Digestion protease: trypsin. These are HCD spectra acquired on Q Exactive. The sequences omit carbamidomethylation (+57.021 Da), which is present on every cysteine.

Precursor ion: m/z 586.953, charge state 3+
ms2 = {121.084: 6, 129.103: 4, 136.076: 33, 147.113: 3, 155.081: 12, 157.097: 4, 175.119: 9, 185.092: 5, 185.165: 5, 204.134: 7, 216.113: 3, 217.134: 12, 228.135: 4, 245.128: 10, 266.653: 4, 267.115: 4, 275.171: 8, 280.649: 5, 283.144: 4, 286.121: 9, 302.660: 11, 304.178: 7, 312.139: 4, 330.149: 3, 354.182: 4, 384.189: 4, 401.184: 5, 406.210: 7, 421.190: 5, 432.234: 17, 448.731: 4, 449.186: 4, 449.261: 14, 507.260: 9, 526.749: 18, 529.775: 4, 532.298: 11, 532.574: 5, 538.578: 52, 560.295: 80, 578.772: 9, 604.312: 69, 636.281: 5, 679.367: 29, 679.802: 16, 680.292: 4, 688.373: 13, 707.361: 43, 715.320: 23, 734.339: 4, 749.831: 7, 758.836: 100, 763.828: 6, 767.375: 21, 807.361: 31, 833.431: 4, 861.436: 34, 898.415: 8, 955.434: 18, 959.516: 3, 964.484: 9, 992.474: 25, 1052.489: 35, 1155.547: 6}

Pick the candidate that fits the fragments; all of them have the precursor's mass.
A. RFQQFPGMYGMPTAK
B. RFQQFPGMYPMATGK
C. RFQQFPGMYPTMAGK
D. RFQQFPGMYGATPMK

Candidate C. For the b and y ions, the match counts are 18 for A, 20 for B, 22 for C and 18 for D.

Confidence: very high, 99%
Matched peaks:
y(1)-H2O+ 129.103
imm Y 136.076
y(1)+ 147.113
internal-PG 155.081
y(2)+ 204.134
y(5)-H2O++ 245.128
y(3)+ 275.171
b(4)++ 280.649
internal-PGM 286.121
y(6)++ 302.660
b(2)+ 304.178
internal-PTM-H2O 312.139
internal-PTM 330.149
b(5)++ 354.182
y(7)++ 384.189
internal-PTMA 401.184
y(4)+ 406.210
b(3)+ 432.234
internal-PGMY 449.186
y(5)+ 507.260
y(10)++ 526.749
a(4)+ 532.298
b(4)+ 560.295
y(6)+ 604.312
a(5)+ 679.367
b(5)+ 707.361
y(7)+ 767.375
b(7)+ 861.436
y(8)+ 898.415
y(9)+ 955.434
a(8)+ 964.484
b(8)+ 992.474
y(10)+ 1052.489
b(9)+ 1155.547